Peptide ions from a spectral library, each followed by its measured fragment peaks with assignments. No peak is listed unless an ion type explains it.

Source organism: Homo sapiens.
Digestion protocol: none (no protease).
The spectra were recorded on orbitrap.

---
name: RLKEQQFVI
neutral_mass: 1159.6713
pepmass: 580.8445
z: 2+
data:
  84.044: 166  # imm E-H2O
  84.082: 343  # imm K-NH3
  86.097: 536  # imm L/I
  101.072: 224  # imm Q
  102.056: 104  # imm E
  120.081: 473  # imm F
  231.171: 99  # y2
  270.193: 118  # b2
  456.759: 150  # b7-H2O++
  655.390: 281  # b5
  766.415: 103  # b6-NH3
  783.455: 373  # b6
  902.529: 999  # a7
  930.520: 729  # b7
  1001.591: 968  # a8
  1011.568: 248  # b8-H2O
  1029.583: 335  # b8
Confidence: 99%

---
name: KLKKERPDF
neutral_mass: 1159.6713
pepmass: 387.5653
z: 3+
data:
  84.045: 30  # imm E-H2O
  84.081: 999  # imm K-NH3
  86.097: 151  # imm L/I
  102.056: 38  # imm E
  112.088: 31  # imm R-NH3
  120.081: 377  # imm F
  166.086: 137  # y1
  451.739: 38  # y7-NH3++
  498.229: 33  # internal-ERPD
  498.302: 38  # b8++
  534.270: 44  # y4
  663.307: 115  # y5
  791.407: 307  # y6
  919.487: 232  # y7
  978.573: 600  # b8-NH3
  1032.583: 411  # y8
  1160.680: 149  # prec
Confidence: 99%

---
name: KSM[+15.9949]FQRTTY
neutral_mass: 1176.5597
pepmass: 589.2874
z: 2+
data:
  84.082: 351  # imm K-NH3
  101.108: 35  # a1
  136.076: 16  # imm Y
  182.082: 29  # y1
  198.124: 16  # b2-H2O
  216.135: 23  # b2
  283.129: 16  # y2
  540.278: 45  # y4
  580.287: 56  # prec-H2O++
  668.338: 62  # y5
  794.396: 21  # b6
  815.406: 152  # y6
  895.439: 21  # b7
  898.441: 170  # y7-CH4SO
  932.498: 42  # b8-CH4SO
  962.435: 79  # y7
  968.497: 30  # a8
  978.475: 35  # b8-H2O
  985.472: 405  # y8-CH4SO
  996.491: 54  # b8
  1031.459: 25  # y8-H2O
  1049.477: 232  # y8
  1177.569: 999  # prec
Confidence: 99%

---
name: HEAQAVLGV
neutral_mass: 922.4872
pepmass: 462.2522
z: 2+
data:
  72.082: 767  # imm V
  86.097: 859  # imm L/I
  110.072: 182  # imm H
  118.087: 328  # y1
  143.118: 33  # internal-AV-CO
  157.097: 76  # y2-H2O
  171.113: 193  # internal-AV
  175.108: 741  # y2
  233.607: 39  # b4++
  267.109: 171  # b2
  288.193: 169  # y3
  318.659: 56  # b6++
  320.136: 20  # b3-H2O
  338.147: 70  # b3
  400.183: 20  # internal-EAQA
  466.206: 210  # b4
  509.246: 77  # a5
  519.230: 28  # b5-H2O
  537.244: 999  # b5
  608.318: 174  # a6
  619.286: 34  # b6-NH3
  636.312: 939  # b6
  721.398: 75  # a7
  749.391: 130  # b7
  806.418: 55  # b8
Confidence: 99%